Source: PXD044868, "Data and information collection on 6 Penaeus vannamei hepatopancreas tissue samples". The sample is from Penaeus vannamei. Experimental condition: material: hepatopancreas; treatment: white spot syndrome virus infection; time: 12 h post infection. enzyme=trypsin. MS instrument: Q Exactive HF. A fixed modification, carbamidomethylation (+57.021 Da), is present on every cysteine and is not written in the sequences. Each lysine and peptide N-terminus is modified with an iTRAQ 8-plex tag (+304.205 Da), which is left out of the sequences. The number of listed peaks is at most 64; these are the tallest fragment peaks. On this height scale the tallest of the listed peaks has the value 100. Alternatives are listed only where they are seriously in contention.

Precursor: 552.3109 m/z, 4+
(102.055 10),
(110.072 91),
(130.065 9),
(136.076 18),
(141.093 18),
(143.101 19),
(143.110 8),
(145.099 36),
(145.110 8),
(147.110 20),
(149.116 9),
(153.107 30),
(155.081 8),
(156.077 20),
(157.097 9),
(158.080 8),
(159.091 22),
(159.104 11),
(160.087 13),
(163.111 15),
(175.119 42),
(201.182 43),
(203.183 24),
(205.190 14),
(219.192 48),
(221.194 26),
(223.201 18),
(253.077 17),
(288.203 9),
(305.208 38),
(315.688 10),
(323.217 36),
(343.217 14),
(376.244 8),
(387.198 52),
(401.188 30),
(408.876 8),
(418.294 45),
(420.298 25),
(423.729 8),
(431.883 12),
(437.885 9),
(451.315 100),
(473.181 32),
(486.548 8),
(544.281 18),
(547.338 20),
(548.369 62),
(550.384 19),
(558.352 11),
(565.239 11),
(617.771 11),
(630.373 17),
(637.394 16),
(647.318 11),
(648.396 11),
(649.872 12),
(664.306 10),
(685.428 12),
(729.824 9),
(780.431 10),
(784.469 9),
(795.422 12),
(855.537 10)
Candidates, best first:
#1 IETM(ox)LGDTAVAVHPK	99%
Elemental formula: C83[13C]14H164N24[15N]2O29S
Monoisotopic mass: 2205.2289 Da
Precursor error: -6.5 ppm
Backbone bonds with an ion: 8 of 14
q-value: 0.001
Taxon: Penaeus vannamei
Observed mass: 2205.214 Da
Annotation:
* 451.315 = y1
* 110.072 = imm. H
* 548.369 = y2
* 418.294 = b1
* 547.338 = b2
* 630.373 = b3-H2O
* 343.217 = y3++
* 685.428 = y3
* 795.422 = b4
* 649.872 = y10++
* 102.055 = imm. E
* 855.537 = y5